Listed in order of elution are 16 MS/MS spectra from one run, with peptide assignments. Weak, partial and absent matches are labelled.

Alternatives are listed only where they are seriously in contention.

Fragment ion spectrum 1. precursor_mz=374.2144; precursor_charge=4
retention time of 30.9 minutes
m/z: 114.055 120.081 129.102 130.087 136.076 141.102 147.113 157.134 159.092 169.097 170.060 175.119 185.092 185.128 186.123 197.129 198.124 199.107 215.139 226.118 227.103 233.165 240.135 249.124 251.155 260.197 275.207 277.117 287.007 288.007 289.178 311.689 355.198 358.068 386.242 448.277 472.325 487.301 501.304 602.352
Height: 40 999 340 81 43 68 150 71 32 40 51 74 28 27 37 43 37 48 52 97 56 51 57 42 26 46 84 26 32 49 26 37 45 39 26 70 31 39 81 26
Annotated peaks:
120.081 imm F
129.102 y_1-H2O
130.087 y_1-NH3
147.113 y_1
186.123 int GK
197.129 int IT-H2O
199.107 int TP
215.139 int IT
227.103 int PE
249.124 int FE-CO
251.155 y_4²⁺
275.207 y_2
277.117 int FE
355.198 int PEK
386.242 y_3-H2O
501.304 y_4
602.352 y_5
Assignment: (+57.02)-FGKLFEITPEKK
Match probability: 20%
Other possibilities: FGK(+57.02)LFEITPEKK (confidence 15%)
These differ only in where the modification sits.

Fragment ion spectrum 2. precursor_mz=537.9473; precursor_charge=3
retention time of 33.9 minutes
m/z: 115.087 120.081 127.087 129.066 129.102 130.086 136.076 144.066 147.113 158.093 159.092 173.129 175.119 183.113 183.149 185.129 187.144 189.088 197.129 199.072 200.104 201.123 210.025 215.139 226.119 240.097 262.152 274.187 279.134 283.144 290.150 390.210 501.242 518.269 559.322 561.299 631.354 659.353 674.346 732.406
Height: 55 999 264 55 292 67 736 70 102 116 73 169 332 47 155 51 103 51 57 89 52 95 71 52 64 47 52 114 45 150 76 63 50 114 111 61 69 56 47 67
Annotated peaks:
120.081 imm F
136.076 imm Y
158.093 y_1-NH3
175.119 y_1
187.144 int TL-CO
197.129 int TL-H2O
200.104 int QA
215.139 int TL
262.152 y_2
290.150 int AFA
390.210 y_3
501.242 y_4-NH3
518.269 y_4
631.354 y_5
732.406 y_6
Assignment: K(+43.01)YQAFAQTLQQSR
Match probability: 70%

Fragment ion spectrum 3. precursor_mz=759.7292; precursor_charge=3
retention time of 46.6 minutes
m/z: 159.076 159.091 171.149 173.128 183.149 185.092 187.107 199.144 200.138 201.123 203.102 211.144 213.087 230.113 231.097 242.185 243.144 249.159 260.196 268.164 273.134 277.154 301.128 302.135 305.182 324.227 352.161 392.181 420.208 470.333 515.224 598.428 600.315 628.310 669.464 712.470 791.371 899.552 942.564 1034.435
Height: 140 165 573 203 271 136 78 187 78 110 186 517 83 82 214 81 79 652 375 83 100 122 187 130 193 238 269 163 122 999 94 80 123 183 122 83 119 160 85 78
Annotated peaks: -
Assignment: none found

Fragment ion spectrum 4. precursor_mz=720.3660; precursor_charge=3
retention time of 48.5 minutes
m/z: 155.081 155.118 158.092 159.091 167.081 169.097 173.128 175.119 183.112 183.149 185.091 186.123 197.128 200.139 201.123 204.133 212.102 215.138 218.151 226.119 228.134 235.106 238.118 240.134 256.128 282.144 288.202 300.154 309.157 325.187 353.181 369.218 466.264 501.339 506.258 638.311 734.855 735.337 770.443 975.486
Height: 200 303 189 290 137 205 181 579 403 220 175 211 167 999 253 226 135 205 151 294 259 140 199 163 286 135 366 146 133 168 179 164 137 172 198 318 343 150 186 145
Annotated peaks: -
Assignment: none found

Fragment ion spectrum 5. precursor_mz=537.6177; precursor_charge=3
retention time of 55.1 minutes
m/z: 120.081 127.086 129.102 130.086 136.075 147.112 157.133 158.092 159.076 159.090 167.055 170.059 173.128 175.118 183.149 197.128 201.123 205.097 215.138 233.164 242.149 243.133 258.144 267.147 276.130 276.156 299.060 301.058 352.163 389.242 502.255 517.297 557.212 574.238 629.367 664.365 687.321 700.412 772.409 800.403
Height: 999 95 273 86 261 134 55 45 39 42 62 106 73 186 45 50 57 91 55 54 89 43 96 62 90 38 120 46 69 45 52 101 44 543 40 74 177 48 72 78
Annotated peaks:
120.081 imm F
129.102 y_1-H2O
130.086 y_1-NH3
147.112 y_1
205.097 int FG
215.138 int LE-CO
242.149 int GAL
243.133 int LE
258.144 y_2-H2O
276.156 y_2
352.163 int FFG
389.242 y_3
517.297 y_5
557.212 b_4-NH3
574.238 b_4
664.365 y_6
687.321 b_5
772.409 a_6
800.403 b_6
Assignment: RC(+71.04)QDLLFFGALEK
Match probability: 70%

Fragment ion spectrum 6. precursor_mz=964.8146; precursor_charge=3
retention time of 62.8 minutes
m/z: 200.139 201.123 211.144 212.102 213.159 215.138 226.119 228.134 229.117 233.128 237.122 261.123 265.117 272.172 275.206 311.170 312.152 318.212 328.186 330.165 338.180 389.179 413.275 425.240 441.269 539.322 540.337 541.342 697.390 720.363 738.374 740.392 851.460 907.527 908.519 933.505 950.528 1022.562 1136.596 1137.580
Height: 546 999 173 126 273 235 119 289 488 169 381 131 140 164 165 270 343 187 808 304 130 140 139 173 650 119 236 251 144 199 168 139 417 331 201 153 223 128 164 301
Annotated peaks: -
Assignment: unassigned

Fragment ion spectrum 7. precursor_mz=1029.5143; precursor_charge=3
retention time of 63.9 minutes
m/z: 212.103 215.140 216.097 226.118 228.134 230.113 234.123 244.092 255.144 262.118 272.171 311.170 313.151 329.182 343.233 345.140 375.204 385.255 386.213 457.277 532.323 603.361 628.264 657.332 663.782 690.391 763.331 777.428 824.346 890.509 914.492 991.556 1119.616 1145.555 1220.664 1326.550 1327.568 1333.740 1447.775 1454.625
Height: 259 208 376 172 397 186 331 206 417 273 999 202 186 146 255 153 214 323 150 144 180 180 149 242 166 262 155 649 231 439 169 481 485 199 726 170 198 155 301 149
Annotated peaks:
212.103 int TQ-H2O
215.140 int LT
216.097 b_2
228.134 int LN
230.113 int TQ
244.092 int NE
255.144 y_2-NH3
272.171 y_2
311.170 int NLT-H2O
329.182 int NLT
345.140 b_3
385.255 y_3
532.323 y_4
603.361 y_5
690.391 y_6
777.428 y_7
890.509 y_8
991.556 y_9
1119.616 y_10
1220.664 y_11
1327.568 b_12
1333.740 y_12
1447.775 y_13
Assignment: TNENEIHSTE(+14.02)SAQALNLTQTISSAFLPR
Match probability: 40%
Other possibilities: TNENE(+14.02)IHSTESAQALNLTQTISSAFLPR (confidence 40%)
These differ only in where the modification sits.

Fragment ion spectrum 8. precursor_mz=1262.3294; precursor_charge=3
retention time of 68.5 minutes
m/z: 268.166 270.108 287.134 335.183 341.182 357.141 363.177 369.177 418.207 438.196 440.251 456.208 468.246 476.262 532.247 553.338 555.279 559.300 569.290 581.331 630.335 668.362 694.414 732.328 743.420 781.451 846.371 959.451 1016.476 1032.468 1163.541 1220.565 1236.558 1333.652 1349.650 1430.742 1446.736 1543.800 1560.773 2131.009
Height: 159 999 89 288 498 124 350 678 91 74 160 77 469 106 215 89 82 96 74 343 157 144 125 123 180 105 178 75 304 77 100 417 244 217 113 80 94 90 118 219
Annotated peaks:
287.134 y_2-NH3
418.207 y_3
532.247 y_4
569.290 b_6
732.328 y_6
846.371 y_7
959.451 y_8
1016.476 y_9
Assignment: LSPGDVFVIPAGHPVAINASSDLNLIGLGINAENNER at M+1
Match probability: 55%

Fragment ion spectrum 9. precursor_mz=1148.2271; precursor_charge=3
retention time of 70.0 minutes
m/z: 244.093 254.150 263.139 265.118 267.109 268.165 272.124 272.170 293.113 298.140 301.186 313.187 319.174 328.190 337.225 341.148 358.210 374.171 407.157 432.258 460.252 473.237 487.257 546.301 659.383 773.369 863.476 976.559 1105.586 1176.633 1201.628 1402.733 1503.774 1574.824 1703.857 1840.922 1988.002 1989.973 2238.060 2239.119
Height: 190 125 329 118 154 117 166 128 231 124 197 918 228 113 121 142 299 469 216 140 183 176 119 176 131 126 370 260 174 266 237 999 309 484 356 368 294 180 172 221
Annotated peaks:
244.093 int EN
263.139 int VY
265.118 int YE-CO
267.109 int HE
293.113 int YE
298.140 int PEA
313.187 b_3
319.174 y_3
341.148 int ENP
374.171 int PEF
407.157 int YEN
432.258 y_4
487.257 int PEFL
546.301 y_5
659.383 y_6
863.476 y_8
976.559 y_9
1105.586 y_10
1176.633 y_11
1402.733 y_13
1503.774 y_14
1574.824 y_15
1703.857 y_16
1840.922 y_17
1988.002 y_18
2238.060 y_20
Assignment: NVVYENPEFLSYFHEATPEAELGFLNIGSR
Match probability: 99%
Modifications: none | Calculated monoisotopic mass: 3441.6517 Da

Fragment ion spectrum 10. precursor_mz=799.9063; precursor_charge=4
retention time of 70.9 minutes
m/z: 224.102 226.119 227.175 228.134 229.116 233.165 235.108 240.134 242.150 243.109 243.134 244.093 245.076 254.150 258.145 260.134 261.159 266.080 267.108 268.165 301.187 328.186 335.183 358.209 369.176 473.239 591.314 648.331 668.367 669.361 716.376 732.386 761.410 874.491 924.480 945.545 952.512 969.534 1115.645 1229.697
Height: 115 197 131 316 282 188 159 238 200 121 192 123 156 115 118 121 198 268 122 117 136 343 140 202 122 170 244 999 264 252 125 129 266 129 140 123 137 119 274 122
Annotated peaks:
240.134 int IGS-H2O
258.145 int IGS
268.165 b_3-H2O
591.314 y_5
648.331 y_6
761.410 y_7
924.480 y_8
952.512 b_9
Assignment: LTALHSSIEK(+43.01)LLYGTEQTDEYIGSLTDR
Match probability: 30%
Other possibilities: (+43.01)-LTALHSSIEKLLYGTEQTDEYIGSLTDR (confidence 10%)
These differ only in where the modification sits.

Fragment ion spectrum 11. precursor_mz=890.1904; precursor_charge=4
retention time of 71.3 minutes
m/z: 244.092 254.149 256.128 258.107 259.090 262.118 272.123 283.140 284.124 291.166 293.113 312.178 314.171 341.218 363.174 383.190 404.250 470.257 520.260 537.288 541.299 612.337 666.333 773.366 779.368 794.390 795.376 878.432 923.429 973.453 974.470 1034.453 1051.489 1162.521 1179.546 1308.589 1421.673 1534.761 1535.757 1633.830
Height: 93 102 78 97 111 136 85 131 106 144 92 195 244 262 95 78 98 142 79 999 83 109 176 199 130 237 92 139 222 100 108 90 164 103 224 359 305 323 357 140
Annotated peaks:
1421.673 y_12
1534.761 y_13
1535.757 y_13 isotope
Assignment: VDAFELSVDN(+0.98)LSVAEYLRLKEELVDGQC(+57.02)TDK at M+1
Match probability: 25%

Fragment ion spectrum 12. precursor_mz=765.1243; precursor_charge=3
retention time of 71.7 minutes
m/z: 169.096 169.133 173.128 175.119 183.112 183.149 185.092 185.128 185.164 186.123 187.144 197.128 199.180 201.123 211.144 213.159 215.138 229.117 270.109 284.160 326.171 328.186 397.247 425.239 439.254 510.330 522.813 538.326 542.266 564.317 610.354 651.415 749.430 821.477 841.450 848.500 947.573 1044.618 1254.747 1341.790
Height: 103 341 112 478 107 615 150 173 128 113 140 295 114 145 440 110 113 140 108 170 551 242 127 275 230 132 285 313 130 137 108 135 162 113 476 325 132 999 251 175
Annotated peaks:
169.133 int PV-CO
173.128 int IS-CO
175.119 y_1
183.112 int IS-H2O
183.149 a_2
185.092 int SP
185.164 int VI-CO
187.144 int TL-CO
197.128 int PV
201.123 int IS
211.144 b_2
213.159 int VI
215.138 int TL
229.117 int LD
326.171 int PLD
328.186 int LDV
425.239 int PLDV
439.254 b_4
510.330 a_5
522.813 y_8²⁺
538.326 b_5
564.317 y_4
610.354 int PVVK(+57.02)E
749.430 y_5
821.477 b_8-H2O
848.500 y_6
947.573 y_7
1044.618 y_8
1254.747 y_10
1341.790 y_11
Assignment: LPLDVISTLSPLPVVK(+57.02)EIFR
Match probability: 45%
Other possibilities: LPLDVISTISPLPVVK(+57.02)EIFR (confidence 45%)
These differ only by I and L, which have the same mass.

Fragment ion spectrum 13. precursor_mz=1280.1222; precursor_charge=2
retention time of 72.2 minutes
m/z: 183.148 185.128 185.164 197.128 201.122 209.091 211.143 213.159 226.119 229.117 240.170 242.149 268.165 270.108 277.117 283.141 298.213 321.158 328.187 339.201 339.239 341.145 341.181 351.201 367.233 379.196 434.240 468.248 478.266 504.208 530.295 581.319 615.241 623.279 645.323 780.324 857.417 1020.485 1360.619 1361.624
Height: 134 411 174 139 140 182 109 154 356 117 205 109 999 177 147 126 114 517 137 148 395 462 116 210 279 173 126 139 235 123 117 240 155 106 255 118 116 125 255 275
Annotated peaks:
185.128 b_2
268.165 int PGL
321.158 y_2
339.201 int IQP
341.145 int PQD
367.233 int PGLV
434.240 y_3
468.248 b_5
504.208 int PQDY
530.295 int PGLVY
581.319 b_6
645.323 int PGLVYD
857.417 y_6
1020.485 y_7
1360.619 y_10
1361.624 y_10 isotope
Assignment: ALEPGLVYDIQPQDYFEFLC(+71.04)K
Match probability: 30%

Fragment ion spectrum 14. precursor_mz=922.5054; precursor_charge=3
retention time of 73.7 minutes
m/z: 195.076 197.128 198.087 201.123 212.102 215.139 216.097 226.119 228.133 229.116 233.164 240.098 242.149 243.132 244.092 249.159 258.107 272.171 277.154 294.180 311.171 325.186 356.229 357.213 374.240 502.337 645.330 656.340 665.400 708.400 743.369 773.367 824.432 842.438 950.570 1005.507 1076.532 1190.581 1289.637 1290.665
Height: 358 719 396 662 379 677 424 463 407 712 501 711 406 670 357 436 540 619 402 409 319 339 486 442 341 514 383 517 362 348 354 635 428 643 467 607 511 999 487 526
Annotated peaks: -
Assignment: unidentified

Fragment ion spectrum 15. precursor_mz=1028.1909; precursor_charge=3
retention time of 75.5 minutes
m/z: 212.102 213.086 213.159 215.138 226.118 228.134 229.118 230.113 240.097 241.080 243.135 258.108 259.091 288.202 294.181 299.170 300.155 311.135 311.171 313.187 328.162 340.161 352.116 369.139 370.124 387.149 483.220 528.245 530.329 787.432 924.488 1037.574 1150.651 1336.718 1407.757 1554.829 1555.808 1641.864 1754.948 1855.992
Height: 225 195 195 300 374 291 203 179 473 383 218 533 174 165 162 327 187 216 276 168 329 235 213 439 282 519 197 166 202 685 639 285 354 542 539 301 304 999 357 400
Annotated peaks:
215.138 int LT
228.134 int NL
230.113 int QE-CO
240.097 int QE-H2O
241.080 int EE-H2O
243.135 int EI
258.108 int QE
259.091 int EE
288.202 y_2
299.170 int ANL
300.155 int EIG
311.135 b_3-NH3
328.162 b_3
369.139 int QEE-H2O
387.149 int QEE
530.329 y_4
787.432 y_7
924.488 y_8
1037.574 y_9
1150.651 y_10
1336.718 y_12
1407.757 y_13
1554.829 y_14
1641.864 y_15
1754.948 y_16
1855.992 y_17
Assignment: AQQEEIGDGANLTISFAGELLHGAEELIR at M+1
Match probability: 90%
Modifications: none | Calculated monoisotopic mass: 3080.5415 Da

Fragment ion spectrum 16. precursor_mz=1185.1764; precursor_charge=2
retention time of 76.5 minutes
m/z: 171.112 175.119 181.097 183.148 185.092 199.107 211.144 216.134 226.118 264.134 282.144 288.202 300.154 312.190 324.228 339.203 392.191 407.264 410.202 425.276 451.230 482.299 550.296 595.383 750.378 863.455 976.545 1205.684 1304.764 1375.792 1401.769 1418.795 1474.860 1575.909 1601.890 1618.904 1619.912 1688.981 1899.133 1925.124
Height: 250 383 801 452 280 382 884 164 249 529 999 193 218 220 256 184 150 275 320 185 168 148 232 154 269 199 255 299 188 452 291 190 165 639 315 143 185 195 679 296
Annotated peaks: -
Assignment: unidentified

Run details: Peptides were generated by digestion with trypsin. The fragments were produced by HCD.